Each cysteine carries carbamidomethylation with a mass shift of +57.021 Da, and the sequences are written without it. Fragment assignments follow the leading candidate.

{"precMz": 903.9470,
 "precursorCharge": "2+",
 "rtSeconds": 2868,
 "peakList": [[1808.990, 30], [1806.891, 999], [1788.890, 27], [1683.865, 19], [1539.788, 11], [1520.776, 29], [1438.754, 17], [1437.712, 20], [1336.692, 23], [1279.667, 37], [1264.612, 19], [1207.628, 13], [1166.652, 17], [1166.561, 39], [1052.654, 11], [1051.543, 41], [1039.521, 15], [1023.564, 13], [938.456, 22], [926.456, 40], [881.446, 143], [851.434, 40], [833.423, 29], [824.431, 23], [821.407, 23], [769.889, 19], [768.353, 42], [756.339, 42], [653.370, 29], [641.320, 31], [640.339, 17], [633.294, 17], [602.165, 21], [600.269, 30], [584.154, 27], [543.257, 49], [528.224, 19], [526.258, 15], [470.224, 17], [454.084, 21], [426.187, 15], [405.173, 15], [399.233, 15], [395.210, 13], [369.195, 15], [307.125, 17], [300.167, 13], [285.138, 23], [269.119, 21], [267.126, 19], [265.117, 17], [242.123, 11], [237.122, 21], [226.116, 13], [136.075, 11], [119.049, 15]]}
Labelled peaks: 136.075 [immonium Y], 226.116 [int GPA], 300.167 [int GNK], 528.224 [y5+], 543.257 [b6+], 600.269 [b7+], 640.339 [b14++], 641.320 [y6+], 756.339 [y7+], 768.353 [b9+], 769.889 [b17++], 851.434 [b18++], 881.446 [b10+], 926.456 [y9+], 938.456 [b11+], 1039.521 [y10+], 1051.543 [b12+], 1166.561 [b13+], 1207.628 [y12+], 1279.667 [b14+], 1336.692 [b15+], 1437.712 [b16+], 1520.776 [b17-H2O+], 1683.865 [b18-H2O+], 1806.891 [prec+]
Assignment: GGNKGEGPAIGIDLGTTYS
Confidence: 0.99
Mods: none | Mass error: -0.1 ppm | Matched intensity: 75% | Bond coverage: 12 of 18 | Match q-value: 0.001 | Neutral mass: 1805.879 Da | Specificity: one end was not made by the enzyme | Order not fixed by the main ion series: G1-E6, P8-A9

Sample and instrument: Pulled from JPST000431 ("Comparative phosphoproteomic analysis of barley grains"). Experimental condition: organism: Hordeum vulgare; material: seed embryo; extract: phosphopeptide enrichment (HAMMOC). Digestion enzyme: trypsin. The instrument in this experiment was TripleTOF 5600.